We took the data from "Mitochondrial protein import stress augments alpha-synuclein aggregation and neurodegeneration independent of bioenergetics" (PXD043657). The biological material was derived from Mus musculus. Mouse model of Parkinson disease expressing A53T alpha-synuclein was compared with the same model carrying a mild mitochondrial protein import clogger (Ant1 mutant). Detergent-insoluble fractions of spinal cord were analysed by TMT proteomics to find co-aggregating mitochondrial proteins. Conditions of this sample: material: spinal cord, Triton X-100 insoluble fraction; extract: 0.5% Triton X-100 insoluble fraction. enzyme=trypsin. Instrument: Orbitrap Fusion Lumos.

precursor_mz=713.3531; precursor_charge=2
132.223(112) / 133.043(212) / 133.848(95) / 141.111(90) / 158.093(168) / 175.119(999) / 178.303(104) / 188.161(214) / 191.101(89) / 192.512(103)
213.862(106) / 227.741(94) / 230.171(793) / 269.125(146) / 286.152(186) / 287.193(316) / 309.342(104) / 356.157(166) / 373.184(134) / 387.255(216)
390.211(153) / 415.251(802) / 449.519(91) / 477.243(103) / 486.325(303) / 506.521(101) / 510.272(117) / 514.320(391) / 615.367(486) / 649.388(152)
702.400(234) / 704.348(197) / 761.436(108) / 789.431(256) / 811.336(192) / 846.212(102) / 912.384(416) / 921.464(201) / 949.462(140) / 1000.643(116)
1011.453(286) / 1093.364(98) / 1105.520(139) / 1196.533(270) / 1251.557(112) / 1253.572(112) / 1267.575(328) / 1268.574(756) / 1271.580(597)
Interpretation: (tmt)-GQVTSSC(cam)SSQR, 0.99
Modified residues: a TMT 6/10/11-plex tag on the N-terminus and carbamidomethylation on C7 | Calculated mass: 1424.6881 Da | Mass error: +2.5 ppm | Share of listed intensity explained: 63% | Backbone bonds with an ion: 9 of 10 | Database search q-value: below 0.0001 | Source protein: Glucose 1,6-bisphosphate synthase (Pgm2l1, Q8CAA7) | Position in protein: 119-129 | Protein's organism: Mus musculus | Measured neutral mass: 1424.692 Da | Order not shown by the fragments: S9-Q10
Annotation: 133.04: immonium C(cam), 158.09: y1-NH3, 175.12: y1, 230.17: whole tag, 286.15: y2-NH3, 287.19: b1, 373.18: y3-NH3, 387.26: a2, 390.21: y3, 415.25: b2, 477.24: y4, 486.33: a3, 514.32: b3, 615.37: b4, 702.40: b5, 704.35: prec-H2O(2+), 761.44: a6, 789.43: b6, 811.34: y7, 912.38: y8, 921.46: a7, 949.46: b7, 1011.45: y9, 1105.52: b9-H2O